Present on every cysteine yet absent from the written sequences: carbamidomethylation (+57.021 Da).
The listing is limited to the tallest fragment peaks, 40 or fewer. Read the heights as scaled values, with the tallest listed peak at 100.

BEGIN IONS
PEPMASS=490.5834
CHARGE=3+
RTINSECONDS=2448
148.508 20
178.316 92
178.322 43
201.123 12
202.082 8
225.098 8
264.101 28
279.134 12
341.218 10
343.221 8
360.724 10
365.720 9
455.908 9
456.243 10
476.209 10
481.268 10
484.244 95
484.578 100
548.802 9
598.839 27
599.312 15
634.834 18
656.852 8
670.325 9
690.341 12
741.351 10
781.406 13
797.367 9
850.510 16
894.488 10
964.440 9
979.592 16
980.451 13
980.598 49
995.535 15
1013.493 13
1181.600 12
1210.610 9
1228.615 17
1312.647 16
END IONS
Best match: NSAEGTLSVHDALR 99%
Modified residues: none
Elemental formula: C60H100N20O23
Share of listed intensity explained: 31%
Bond coverage: 8 of 13
Residues whose order the peaks leave open: N1-S2, E4-G5, S8-H10, A12-L13
Fragment annotation: prec-H2O(3+) = 484.58 | y(12)(2+) = 634.83 | c(13) = 1312.65 | y(11)(2+) = 599.31 | z(9) = 995.54 | z(7) = 781.41 | c(10) = 1013.49 | z(11) = 1181.60 | c(7) = 690.34 | c(5) = 476.21 | z(8) = 894.49 | z(3) = 343.22 | b(2) = 202.08

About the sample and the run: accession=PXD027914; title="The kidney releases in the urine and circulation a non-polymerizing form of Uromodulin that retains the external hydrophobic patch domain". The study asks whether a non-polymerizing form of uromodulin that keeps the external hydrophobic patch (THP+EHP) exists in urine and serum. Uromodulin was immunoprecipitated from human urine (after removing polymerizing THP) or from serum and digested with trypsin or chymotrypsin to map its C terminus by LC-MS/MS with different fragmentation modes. Conditions of this sample: organism: Homo sapiens; method: Orbitrap Fusion Lumos, trypsin digest, EThcD. Peptides were generated by digestion with trypsin. Fragmentation method: EThcD.